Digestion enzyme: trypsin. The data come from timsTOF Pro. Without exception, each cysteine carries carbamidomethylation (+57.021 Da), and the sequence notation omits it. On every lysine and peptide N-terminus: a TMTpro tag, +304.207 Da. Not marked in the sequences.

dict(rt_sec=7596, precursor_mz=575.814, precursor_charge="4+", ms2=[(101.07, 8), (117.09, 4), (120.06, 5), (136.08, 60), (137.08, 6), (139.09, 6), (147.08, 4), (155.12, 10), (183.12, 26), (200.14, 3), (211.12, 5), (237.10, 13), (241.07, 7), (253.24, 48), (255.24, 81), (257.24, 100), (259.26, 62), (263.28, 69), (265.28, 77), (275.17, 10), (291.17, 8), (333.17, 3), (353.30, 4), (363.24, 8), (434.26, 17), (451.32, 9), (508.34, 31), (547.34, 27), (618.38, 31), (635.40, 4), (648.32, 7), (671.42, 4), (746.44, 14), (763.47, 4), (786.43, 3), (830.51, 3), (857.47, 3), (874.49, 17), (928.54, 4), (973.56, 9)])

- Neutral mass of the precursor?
  Neutral mass = 4 × (m/z − 1.00728) = 2299.227 Da.

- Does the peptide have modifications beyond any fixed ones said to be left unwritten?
  No reportable modification.

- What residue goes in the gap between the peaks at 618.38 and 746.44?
  Observed 128.06, residue mass 128.06, matched to glutamine (Q).

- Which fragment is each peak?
  y1 (451.32), y2 (508.34), y3 (671.42), y4 (786.43), b1 (434.26), b2 (547.34), b3 (618.38), b4 (746.44), b5 (874.49), b6 (973.56), b5-NH3 (857.47), imm(Q) (101.07), imm(Y) (136.08)

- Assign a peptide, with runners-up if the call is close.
  ELAQQVQQVADDYGK (prob. 0.99)

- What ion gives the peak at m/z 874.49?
  You are looking at b5 at m/z 874.49, which corresponds to the first 5 residues (ELAQQ), charge 1+.